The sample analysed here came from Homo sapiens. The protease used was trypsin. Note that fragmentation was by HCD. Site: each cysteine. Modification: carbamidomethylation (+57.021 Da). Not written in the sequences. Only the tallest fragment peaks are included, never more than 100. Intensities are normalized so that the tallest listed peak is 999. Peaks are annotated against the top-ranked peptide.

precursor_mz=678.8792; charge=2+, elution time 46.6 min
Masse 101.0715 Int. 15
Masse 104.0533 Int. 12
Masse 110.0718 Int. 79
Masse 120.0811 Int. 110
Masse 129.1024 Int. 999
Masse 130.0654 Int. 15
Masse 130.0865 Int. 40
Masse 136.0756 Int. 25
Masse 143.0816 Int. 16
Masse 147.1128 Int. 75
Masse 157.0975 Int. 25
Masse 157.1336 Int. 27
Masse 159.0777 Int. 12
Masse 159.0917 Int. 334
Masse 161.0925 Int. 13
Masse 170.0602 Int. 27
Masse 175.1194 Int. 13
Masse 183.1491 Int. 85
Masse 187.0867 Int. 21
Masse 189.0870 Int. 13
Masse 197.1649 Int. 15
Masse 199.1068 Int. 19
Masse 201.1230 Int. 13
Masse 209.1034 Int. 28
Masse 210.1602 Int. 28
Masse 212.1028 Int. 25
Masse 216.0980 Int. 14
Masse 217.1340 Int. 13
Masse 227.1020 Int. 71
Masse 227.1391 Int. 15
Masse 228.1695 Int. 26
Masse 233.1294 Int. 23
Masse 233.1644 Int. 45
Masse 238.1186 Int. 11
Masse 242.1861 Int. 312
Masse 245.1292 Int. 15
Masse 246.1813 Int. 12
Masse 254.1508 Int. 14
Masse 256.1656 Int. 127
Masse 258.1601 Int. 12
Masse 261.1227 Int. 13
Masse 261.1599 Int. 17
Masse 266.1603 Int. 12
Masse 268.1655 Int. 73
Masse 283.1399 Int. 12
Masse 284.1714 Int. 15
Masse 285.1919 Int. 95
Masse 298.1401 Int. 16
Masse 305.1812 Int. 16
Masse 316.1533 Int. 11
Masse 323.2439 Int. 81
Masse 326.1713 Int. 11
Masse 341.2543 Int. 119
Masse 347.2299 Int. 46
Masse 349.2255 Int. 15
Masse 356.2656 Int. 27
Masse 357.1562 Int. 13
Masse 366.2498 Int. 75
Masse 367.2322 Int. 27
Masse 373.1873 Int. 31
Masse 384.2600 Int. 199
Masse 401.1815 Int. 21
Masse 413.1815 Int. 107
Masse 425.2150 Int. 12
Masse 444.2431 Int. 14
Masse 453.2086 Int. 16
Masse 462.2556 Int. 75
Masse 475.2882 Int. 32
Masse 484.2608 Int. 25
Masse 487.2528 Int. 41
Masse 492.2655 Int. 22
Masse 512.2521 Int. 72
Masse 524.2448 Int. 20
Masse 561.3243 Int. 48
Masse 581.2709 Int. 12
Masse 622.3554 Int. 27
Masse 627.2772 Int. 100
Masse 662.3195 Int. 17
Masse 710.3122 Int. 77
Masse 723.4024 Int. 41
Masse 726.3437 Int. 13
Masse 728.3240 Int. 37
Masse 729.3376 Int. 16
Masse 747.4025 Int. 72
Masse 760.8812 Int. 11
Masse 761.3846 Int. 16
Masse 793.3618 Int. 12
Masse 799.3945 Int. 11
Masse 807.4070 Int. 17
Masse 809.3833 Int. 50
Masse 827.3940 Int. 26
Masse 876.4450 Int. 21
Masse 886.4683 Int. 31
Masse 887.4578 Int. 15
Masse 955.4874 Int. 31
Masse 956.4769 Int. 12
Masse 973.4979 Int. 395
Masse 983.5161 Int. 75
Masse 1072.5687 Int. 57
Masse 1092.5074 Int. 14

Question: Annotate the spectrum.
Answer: a1 = 129.1024 | y1-NH3 = 130.0865 | y1 = 147.1128 | b1 = 157.0975 | imm W = 159.0917 | int(PE-CO) = 199.1068 | int(TV) = 201.1230 | int(PE) = 227.1020 | y2-H2O = 228.1695 | y2 = 246.1813 | b2-NH3 = 268.1655 | b2 = 285.1919 | int(VPE) = 326.1713 | y3 = 347.2299 | a3 = 356.2656 | b3-H2O = 366.2498 | b3-NH3 = 367.2322 | b3 = 384.2600 | int(WVD) = 401.1815 | int(PEW) = 413.1815 | y4-H2O = 444.2431 | y4 = 462.2556 | y8++ = 487.2528 | int(VPEW) = 512.2521 | y5 = 561.3243 | int(PEWVD) = 627.2772 | int(PEWVDT) = 728.3240 | y6 = 747.4025 | y7 = 876.4450 | y8-H2O = 955.4874 | y8-NH3 = 956.4769 | y8 = 973.4979 | y9 = 1072.5687

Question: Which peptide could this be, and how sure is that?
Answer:
1. (carb)-LKVPEWVDTVK - 99%

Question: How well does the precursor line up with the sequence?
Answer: The m/z should be 678.8797 in theory, so the error is -0.8 ppm.

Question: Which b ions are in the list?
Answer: b1, b2 and b3.

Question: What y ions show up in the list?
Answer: y1, y2, y3, y4, y5, y6, y7, y8 and y9.